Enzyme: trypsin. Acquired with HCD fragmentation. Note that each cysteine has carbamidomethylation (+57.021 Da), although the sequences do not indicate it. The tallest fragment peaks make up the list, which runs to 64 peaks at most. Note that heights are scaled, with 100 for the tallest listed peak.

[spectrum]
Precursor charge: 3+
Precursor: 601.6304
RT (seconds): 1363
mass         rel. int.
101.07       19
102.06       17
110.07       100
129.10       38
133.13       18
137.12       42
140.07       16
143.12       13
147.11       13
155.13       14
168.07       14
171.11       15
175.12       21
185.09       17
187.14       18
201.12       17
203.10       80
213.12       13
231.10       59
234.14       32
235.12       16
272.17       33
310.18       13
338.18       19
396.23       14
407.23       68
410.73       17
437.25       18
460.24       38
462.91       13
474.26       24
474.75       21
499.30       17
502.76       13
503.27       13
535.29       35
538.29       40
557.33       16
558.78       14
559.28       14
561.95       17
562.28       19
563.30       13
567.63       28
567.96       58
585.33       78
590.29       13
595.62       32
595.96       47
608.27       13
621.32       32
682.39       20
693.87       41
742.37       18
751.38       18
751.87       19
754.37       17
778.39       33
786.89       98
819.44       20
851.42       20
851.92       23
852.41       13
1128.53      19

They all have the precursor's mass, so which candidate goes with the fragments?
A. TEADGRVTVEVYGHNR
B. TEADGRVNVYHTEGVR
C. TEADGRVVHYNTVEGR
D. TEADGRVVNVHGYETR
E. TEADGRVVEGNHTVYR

Candidate E. b and y ions matched in the spectrum: 6 for A, 6 for B, 7 for C, 6 for D and 10 for E.

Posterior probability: 0.99
Annotation:
102.06	immonium E
110.07	immonium H
175.12	y1
203.10	a2
231.10	b2
338.18	y2
437.25	y3
538.29	y4
595.62	parent-H2O+++
595.96	parent-NH3+++
693.87	y12++
742.37	y13-H2O++
751.38	y13++
778.39	y14-NH3++
786.89	y14++
851.42	y15++
851.92	y15++ 13C
1128.53	b11